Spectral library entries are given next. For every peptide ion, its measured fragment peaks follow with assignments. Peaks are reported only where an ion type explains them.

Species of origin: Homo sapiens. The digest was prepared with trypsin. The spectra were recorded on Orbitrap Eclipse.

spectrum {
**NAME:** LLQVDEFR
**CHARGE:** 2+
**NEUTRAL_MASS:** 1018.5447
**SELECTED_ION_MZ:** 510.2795
m/z:793.387 i:100 assignment:y6
m/z:86.096 i:79 assignment:immonium L/I
m/z:199.180 i:67 assignment:a2
m/z:665.326 i:64 assignment:y5
m/z:388.191 i:29 assignment:y6-H2O++
m/z:120.080 i:29 assignment:immonium F
m/z:566.259 i:27 assignment:y4
m/z:322.187 i:24 assignment:y2
m/z:227.175 i:21 assignment:b2
m/z:776.358 i:21 assignment:y6-NH3
m/z:906.474 i:20 assignment:y7
m/z:242.150 i:20 assignment:int LQ
m/z:187.107 i:20 assignment:int VD-CO
m/z:101.071 i:13 assignment:immonium Q
m/z:775.380 i:12 assignment:y6-H2O
m/z:451.229 i:11 assignment:y3
m/z:175.118 i:11 assignment:y1
m/z:355.231 i:9 assignment:b3
m/z:215.103 i:9 assignment:int VD
m/z:454.298 i:7 assignment:b4
m/z:84.044 i:6 assignment:immonium E-H2O
}
Confidence in the match: 0.99

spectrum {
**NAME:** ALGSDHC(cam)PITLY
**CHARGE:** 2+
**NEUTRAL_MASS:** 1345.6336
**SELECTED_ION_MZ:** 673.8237
m/z:1034.472 i:100 assignment:b10-H2O
m/z:741.299 i:73 assignment:b7
m/z:1052.481 i:70 assignment:b10
m/z:951.433 i:59 assignment:b9
m/z:295.164 i:51 assignment:y2
m/z:157.133 i:47 assignment:a2
m/z:182.081 i:41 assignment:y1
m/z:136.075 i:30 assignment:immonium Y
m/z:185.127 i:25 assignment:b2
m/z:664.825 i:24 assignment:p-H2O++
m/z:1165.587 i:17 assignment:b11
m/z:526.747 i:16 assignment:b10++
m/z:1147.549 i:15 assignment:b11-H2O
m/z:476.218 i:13 assignment:b9++
m/z:110.071 i:13 assignment:immonium H
m/z:517.741 i:13 assignment:b10-H2O++
m/z:838.356 i:11 assignment:b8
}
Confidence in the match: 0.99